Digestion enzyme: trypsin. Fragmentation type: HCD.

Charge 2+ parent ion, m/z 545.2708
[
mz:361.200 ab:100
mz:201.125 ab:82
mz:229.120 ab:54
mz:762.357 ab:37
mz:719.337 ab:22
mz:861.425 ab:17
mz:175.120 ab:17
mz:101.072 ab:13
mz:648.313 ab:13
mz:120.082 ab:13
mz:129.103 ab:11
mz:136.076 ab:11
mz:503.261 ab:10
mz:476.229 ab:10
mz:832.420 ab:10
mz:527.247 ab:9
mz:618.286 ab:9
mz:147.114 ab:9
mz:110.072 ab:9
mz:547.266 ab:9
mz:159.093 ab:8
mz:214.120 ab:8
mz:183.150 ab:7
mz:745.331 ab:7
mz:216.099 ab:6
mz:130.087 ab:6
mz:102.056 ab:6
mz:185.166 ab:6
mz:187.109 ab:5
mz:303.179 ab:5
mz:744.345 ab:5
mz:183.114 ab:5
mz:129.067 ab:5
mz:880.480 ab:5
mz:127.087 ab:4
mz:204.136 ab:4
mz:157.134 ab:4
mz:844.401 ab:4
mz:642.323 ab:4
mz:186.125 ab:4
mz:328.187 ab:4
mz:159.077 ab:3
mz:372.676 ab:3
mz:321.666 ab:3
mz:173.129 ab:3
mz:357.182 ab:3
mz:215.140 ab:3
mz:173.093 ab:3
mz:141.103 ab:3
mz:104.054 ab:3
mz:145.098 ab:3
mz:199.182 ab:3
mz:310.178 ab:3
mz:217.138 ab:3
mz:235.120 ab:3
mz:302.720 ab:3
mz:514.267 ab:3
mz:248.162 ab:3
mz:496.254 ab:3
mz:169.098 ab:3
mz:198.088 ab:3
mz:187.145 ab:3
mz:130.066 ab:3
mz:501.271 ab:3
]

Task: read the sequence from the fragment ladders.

For the precursor at m/z 545.2708 in charge state 2+, the neutral mass is 1088.527 Da.

The y-ion series, read from the C-terminus, with a start of 19.018 (water plus a proton):
y1 175.120: +156.102 = R
y2 361.200: +186.080 = W
y3 476.229: +115.029 = perhaps D
y4 547.266: +71.037 = A
y5 648.313: +101.047 = T
y6 762.357: +114.044 = N
y7 861.425: +99.068 = V
Remaining mass between the last y ion and MH+: 228.11 = perhaps D + L/I, or E + V, or M + P (order unknown)

b series, read from the N-terminus, starting from a proton (1.007):
b2 229.120: +228.113 = perhaps D + L/I, or E + V, or M + P (order unknown)
b3 328.187: +99.067 = V

Result: <228.113>VNTA<115.029>WR, incomplete where a mass is shown.

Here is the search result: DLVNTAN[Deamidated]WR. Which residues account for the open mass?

The gap of 228.113 is DL, calculated 228.111.
The gap of 115.029 is N[Deamidated], calculated 115.027.
The peptide's calculated mass is 1088.525 Da.

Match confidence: 0.99
Fragment annotation: 175.12 (y_1+) | 361.20 (y_2+) | 476.23 (y_3+) | 547.27 (y_4+) | 648.31 (y_5+) | 762.36 (y_6+) | 861.43 (y_7+) | 229.12 (b_2+) | 328.19 (b_3+) | 744.35 (y_6-H2O+) | 745.33 (y_6-NH3+) | 372.68 (y_6-H2O++) | 844.40 (y_7-NH3+) | 310.18 (b_3-H2O+) | 201.13 (a_2+) | 145.10 (int. TA-CO) | 173.09 (int. TA) | 186.13 (int. VN-CO) | 198.09 (int. NT-H2O) | 214.12 (int. VN) | 216.10 (int. NT) | 159.09 (imm W)